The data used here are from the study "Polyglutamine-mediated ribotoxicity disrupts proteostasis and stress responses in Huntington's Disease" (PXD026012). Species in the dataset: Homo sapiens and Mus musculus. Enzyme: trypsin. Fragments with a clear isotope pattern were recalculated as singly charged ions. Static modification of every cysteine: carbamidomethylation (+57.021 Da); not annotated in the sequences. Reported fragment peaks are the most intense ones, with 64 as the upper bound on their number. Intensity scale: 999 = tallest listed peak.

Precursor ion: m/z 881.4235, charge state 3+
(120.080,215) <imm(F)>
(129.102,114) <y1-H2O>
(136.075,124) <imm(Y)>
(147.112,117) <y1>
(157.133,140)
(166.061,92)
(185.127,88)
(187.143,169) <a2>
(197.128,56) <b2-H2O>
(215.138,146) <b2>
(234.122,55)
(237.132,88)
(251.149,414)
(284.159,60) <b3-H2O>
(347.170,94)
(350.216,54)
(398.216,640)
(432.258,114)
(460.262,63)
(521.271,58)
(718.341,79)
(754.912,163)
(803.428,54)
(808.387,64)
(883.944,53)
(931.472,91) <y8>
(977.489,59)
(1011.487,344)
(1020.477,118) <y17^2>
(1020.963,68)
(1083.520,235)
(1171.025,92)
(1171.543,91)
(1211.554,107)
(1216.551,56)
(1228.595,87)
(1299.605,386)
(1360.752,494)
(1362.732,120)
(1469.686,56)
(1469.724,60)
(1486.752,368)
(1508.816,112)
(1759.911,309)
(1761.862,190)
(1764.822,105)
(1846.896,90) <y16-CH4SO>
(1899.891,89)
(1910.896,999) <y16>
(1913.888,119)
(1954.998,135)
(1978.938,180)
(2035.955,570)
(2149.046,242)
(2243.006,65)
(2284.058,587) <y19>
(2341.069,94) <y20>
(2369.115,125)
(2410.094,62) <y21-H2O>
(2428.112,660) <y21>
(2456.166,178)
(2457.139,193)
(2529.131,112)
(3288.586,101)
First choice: ITSGPFEPDLYKSEM[Oxidation]EVQDAELK
Confidence: highly likely, 90%
Mods: oxidation on M15; Molecular formula: C116H180N26O42S; Theoretical neutral mass: 2641.2469 Da; Precursor mass error: +0.7 ppm; Intensity explained: 32%; Bond coverage: 7 of 22; Observed mass: 2641.249 Da; Order not shown by the fragments: I1-T2, P5-F6, P8-M15, E16-L22